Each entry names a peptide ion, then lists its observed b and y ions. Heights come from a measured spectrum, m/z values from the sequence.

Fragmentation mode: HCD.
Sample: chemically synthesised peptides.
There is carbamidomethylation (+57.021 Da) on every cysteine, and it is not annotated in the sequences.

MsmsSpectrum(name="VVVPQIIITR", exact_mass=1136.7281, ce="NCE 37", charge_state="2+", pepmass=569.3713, peak_list=[(175.119, 7, "y1"), (199.144, 68, "b2"), (276.167, 3, "y2"), (298.213, 3, "b3"), (389.251, 7, "y3"), (420.769, 25, "y7++"), (502.335, 19, "y4"), (615.419, 36, "y5"), (743.477, 20, "y6"), (840.530, 100, "y7"), (939.599, 18, "y8"), (1038.667, 2, "y9")])

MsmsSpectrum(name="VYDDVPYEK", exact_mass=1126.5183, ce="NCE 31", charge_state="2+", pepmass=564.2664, peak_list=[(147.113, 5, "y1"), (263.139, 15, "b2"), (276.155, 9, "y2"), (378.166, 3, "b3"), (439.219, 4, "y3"), (493.193, 6, "b4"), (514.732, 1, "y8++"), (536.271, 100, "y4"), (635.340, 28, "y5"), (750.367, 15, "y6"), (865.394, 77, "y7"), (1028.457, 32, "y8")])

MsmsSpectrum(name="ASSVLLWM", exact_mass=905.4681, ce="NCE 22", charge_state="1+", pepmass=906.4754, peak_list=[(336.138, 12, "y2"), (345.177, 10, "b4"), (449.222, 13, "y3"), (458.261, 49, "b5"), (562.306, 11, "y4"), (571.345, 100, "b6"), (757.424, 66, "b7")])

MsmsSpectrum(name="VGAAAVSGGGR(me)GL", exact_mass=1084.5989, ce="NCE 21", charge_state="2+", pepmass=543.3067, peak_list=[(157.097, 3, "b2"), (228.134, 7, "b3"), (299.171, 14, "b4"), (370.208, 42, "b5"), (416.262, 3, "y4"), (429.743, 4, "y10++"), (449.249, 15, "b11++"), (465.262, 5, "y11++"), (469.277, 52, "b6"), (473.283, 10, "y5"), (477.759, 5, "b12++"), (493.773, 4, "y12++"), (530.305, 47, "y6"), (556.309, 17, "b7"), (613.330, 4, "b8"), (617.337, 100, "y7"), (670.352, 2, "b9"), (716.405, 50, "y8"), (727.373, 1, "b10"), (787.442, 25, "y9"), (858.479, 8, "y10"), (986.538, 1, "y12")])

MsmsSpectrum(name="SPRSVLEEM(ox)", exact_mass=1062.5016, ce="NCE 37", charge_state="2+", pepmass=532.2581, peak_list=[(166.053, 100, "y1"), (185.092, 2, "b2"), (295.096, 4, "y2"), (341.193, 7, "b3"), (428.225, 9, "b4"), (527.294, 30, "b5"), (640.378, 46, "b6"), (769.420, 67, "b7"), (898.463, 31, "b8")])